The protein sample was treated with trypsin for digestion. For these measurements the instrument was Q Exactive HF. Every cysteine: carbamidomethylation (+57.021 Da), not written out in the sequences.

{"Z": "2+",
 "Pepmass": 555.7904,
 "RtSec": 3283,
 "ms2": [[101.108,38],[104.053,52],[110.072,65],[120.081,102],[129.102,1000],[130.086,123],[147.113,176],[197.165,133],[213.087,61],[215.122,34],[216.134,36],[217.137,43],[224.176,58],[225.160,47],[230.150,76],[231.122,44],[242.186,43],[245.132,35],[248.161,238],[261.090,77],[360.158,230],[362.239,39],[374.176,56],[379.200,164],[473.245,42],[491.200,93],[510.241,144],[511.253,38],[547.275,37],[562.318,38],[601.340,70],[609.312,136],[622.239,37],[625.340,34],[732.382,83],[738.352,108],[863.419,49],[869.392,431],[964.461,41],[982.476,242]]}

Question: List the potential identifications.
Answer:
* KLMEVMMTK: 0.99

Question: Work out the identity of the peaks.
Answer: [(101.108, "a1+"), (104.053, "imm M"), (129.102, "y1-H2O+"), (130.086, "y1-NH3+"), (147.113, "y1+"), (217.137, "int(LM-CO)"), (224.176, "b2-H2O+"), (225.160, "b2-NH3+"), (230.150, "y2-H2O+"), (242.186, "b2+"), (245.132, "int(LM)"), (248.161, "y2+"), (261.090, "int(ME)"), (360.158, "int(MEV)"), (374.176, "int(LME)"), (379.200, "y3+"), (473.245, "int(LMEV)"), (491.200, "int(MEVM)"), (510.241, "y4+"), (547.275, "p-NH3++"), (601.340, "b5+"), (609.312, "y5+"), (732.382, "b6+"), (738.352, "y6+"), (863.419, "b7+"), (869.392, "y7+"), (964.461, "b8+"), (982.476, "y8+")]